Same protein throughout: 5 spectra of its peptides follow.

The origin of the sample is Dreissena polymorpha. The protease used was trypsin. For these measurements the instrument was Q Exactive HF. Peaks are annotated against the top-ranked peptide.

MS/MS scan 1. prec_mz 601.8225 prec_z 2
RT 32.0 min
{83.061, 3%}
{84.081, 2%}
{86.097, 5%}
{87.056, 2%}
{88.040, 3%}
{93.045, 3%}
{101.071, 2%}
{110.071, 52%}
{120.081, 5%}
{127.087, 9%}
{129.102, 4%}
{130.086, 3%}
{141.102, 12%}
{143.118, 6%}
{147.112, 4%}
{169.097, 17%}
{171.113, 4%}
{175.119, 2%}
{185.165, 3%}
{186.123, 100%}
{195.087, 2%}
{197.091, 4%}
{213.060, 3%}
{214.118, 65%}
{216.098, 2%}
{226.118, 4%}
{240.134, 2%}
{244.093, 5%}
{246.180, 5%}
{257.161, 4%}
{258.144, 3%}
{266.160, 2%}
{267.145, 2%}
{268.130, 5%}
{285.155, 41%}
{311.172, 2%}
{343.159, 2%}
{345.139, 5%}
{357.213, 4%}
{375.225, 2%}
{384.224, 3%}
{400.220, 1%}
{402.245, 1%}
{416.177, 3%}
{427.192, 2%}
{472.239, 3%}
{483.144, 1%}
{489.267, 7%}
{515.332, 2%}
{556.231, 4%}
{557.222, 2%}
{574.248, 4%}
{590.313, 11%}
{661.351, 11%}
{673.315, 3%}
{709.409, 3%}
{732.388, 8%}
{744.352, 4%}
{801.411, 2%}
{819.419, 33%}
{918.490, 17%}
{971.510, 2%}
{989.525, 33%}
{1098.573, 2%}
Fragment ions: 147.112 y1; 246.180 y2; 375.225 y3; 489.267 y4; 590.313 y5; 661.351 y6; 732.388 y7; 819.419 y8; 918.490 y9; 989.525 y10; 214.118 b2; 285.155 b3; 384.224 b4; 129.102 y1-H2O; 130.086 y1-NH3; 357.213 y3-H2O; 472.239 y4-NH3; 801.411 y8-H2O; 971.510 y10-H2O; 197.091 b2-NH3; 267.145 b3-H2O; 268.130 b3-NH3; 87.056 a1; 186.123 a2; 257.161 a3; 143.118 int(VA-CO); 171.113 int(VA); 216.098 int(TN); 240.134 int(AVS-H2O); 244.093 int(NE); 258.144 int(AVS); 343.159 int(NEV); 345.139 int(TNE); 416.177 int(ATNE); 84.081 imm. K-NH3
Hits:
* NVAVSAATNEVK 99%

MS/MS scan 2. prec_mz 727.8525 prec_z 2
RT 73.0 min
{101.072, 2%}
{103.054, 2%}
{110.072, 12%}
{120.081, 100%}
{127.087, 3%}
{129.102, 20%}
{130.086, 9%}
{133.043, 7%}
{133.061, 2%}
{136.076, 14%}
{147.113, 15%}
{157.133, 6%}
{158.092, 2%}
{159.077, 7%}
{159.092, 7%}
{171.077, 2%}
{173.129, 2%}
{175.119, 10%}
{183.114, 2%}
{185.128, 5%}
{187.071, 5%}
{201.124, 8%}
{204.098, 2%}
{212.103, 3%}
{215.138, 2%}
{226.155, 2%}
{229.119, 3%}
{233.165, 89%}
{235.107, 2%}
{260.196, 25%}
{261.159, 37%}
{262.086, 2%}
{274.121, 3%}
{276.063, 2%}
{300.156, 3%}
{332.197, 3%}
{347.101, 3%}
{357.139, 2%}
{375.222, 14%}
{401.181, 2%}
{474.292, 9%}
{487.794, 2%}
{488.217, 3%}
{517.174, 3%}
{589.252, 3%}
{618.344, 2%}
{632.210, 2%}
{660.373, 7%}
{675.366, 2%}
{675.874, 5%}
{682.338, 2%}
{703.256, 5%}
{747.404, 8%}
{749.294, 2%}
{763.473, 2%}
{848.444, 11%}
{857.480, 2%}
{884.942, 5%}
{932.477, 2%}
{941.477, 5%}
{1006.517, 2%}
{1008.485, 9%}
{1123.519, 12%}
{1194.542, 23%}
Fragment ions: 147.113 y1; 260.196 y2; 375.222 y3; 474.292 y4; 660.373 y5; 747.404 y6; 848.444 y7; 1008.485 y8; 1123.519 y9; 1194.542 y10; 261.159 b2; 332.197 b3; 129.102 y1-H2O; 130.086 y1-NH3; 589.252 b5-H2O; 233.165 a2; 157.133 int(LA-CO); 159.077 int(AD-CO); 185.128 int(LA); 187.071 int(AD); 201.124 int(DI-CO); 229.119 int(DI); 262.086 int(C(+57.02)T); 274.121 int(SW); 276.063 int(DC(+57.02)); 300.156 int(LAD); 347.101 int(ADC(+57.02)); 401.181 int(WVD); 488.217 int(SWVD); 120.081 imm. F; 133.043 imm. C(cam); 159.092 imm. W
Hits:
* FLADC(+57.02)TSWVDIK 99%

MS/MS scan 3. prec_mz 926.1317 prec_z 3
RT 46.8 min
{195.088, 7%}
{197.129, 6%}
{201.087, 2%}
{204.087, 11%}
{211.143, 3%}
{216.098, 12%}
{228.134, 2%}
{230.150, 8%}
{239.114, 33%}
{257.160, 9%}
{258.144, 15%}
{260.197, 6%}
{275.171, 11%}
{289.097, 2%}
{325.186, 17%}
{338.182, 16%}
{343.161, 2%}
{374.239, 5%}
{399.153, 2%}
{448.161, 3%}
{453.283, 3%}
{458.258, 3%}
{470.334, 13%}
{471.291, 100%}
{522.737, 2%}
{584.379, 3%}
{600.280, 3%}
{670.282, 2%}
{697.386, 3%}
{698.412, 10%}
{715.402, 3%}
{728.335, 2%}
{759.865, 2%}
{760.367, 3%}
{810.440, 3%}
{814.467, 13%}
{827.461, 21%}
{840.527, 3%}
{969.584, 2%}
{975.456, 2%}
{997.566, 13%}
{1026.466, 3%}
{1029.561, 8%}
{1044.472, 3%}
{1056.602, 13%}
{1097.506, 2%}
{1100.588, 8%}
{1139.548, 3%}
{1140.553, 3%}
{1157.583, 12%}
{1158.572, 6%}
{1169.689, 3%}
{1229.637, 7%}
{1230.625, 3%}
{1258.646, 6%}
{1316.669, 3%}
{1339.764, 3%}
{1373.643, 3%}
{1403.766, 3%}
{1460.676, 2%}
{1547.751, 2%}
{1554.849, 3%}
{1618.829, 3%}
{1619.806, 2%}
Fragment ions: 275.171 y2; 374.239 y3; 471.291 y4; 584.379 y5; 698.412 y6; 827.461 y7; 997.566 y9; 1157.583 y10; 1258.646 y11; 1547.751 y14; 230.150 b2; 458.258 b4; 715.402 b6; 814.467 b7; 1029.561 b9; 1100.588 b10; 1229.637 b11; 1316.669 b12; 759.865 b14^2+; 975.456 b18^2+; 257.160 y2-H2O; 258.144 y2-NH3; 453.283 y4-H2O; 810.440 y7-NH3; 1140.553 y10-NH3; 697.386 b6-H2O; 197.129 int(PV); 201.087 int(AE); 211.143 int(IP); 216.098 int(SQ); 228.134 int(NI); 325.186 int(NIP); 343.161 int(VEN); 760.367 b14^2+ isotope
Hits:
* TKLDKEVSQAESSDTC(+57.02)AVENIPVQK 99%

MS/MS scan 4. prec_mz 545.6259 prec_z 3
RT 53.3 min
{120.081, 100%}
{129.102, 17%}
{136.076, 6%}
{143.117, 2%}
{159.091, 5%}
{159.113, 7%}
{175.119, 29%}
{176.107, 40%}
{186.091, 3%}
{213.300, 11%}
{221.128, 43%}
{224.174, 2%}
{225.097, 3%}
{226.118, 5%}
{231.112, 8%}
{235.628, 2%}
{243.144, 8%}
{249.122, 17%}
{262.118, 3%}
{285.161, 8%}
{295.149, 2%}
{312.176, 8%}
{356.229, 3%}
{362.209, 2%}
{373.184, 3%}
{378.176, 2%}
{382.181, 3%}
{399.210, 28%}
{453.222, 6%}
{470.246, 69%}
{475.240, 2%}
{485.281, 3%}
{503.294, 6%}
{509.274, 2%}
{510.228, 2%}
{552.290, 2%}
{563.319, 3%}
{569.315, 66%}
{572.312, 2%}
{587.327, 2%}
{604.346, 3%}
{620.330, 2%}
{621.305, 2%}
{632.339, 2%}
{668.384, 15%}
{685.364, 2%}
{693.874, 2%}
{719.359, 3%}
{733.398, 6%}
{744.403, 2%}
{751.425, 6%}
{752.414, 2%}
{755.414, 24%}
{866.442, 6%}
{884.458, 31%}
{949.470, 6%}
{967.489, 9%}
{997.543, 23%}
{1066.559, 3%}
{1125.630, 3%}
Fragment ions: 175.119 y1; 312.176 y2; 399.210 y3; 470.246 y4; 235.628 y4^2+; 569.315 y5; 285.161 y5^2+; 668.384 y6; 755.414 y7; 884.458 y8; 997.543 y9; 1125.630 y10; 563.319 y10^2+; 693.874 y12^2+; 744.403 y13^2+; 249.122 b2; 510.228 b4; 967.489 b8; 1066.559 b9; 295.149 y2-NH3; 382.181 y3-NH3; 453.222 y4-NH3; 552.290 y5-NH3; 866.442 y8-H2O; 685.364 y12-NH3^2+; 231.112 b2-H2O; 378.176 b3-H2O; 621.305 b5-NH3; 733.398 b6-H2O; 949.470 b8-H2O; 475.240 b8-H2O^2+; 221.128 a2; 225.097 int(SH); 243.144 int(NK); 262.118 int(FN); 356.229 int(NKL); 503.294 int(FNKL); 120.081 imm. F
Hits:
* FTFNKLESVVASHR 99%

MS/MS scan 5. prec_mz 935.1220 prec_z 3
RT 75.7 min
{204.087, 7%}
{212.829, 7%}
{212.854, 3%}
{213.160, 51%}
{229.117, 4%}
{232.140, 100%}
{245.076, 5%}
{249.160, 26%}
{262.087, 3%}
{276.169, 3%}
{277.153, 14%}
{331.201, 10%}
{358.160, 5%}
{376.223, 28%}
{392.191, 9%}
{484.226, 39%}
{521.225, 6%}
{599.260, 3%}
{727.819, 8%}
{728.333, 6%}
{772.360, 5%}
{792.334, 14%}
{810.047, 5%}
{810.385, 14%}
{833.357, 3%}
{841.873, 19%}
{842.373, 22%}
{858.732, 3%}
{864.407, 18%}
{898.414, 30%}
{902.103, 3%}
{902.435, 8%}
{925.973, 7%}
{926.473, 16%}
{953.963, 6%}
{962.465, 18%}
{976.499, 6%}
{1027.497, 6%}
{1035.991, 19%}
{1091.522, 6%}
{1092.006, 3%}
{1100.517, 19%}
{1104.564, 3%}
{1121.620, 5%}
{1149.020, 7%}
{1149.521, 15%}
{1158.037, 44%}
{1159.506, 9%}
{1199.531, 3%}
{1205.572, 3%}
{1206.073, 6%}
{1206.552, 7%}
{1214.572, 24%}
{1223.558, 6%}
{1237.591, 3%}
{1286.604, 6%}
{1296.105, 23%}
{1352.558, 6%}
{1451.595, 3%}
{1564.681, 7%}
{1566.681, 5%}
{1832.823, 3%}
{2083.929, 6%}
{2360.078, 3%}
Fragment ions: 232.140 y2; 484.226 y4; 599.260 y5; 727.819 y11^2+; 792.334 y12^2+; 841.873 y13^2+; 898.414 y14^2+; 962.465 y15^2+; 1035.991 y16^2+; 1100.517 y17^2+; 1158.037 y18^2+; 1214.572 y19^2+; 810.047 y19^3+; 1296.105 y20^2+; 864.407 y20^3+; 902.103 y21^3+; 213.160 b2; 376.223 b3; 1121.620 b9; 1286.604 b20^2+; 833.357 y13-NH3^2+; 1027.497 y16-NH3^2+; 1091.522 y17-H2O^2+; 1092.006 y17-NH3^2+; 1149.020 y18-H2O^2+; 1149.521 y18-NH3^2+; 1205.572 y19-H2O^2+; 1206.073 y19-NH3^2+; 229.117 int(ID); 245.076 int(DE); 249.160 int(LY-CO); 276.169 int(FK); 277.153 int(LY); 358.160 int(IDE); 521.225 int(YIDE); 810.385 y19^3+ isotope; 842.373 y13^2+ isotope; 902.435 y21^3+ isotope
Hits:
* VLYIDEFKLVEYVC(+57.02)NYRDHDGR 99%

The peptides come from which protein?
Uncharacterized protein (DPMN_145644, A0A9D4J1D9).

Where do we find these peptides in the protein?
NVAVSAATNEVK (44-55), TKLDKEVSQAESSDTCAVENIPVQK (238-262), FTFNKLESVVASHR (281-294), FLADCTSWVDIK (426-437), VLYIDEFKLVEYVCNYRDHDGR (558-579).

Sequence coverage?
Covered residues: 85/667 (13%).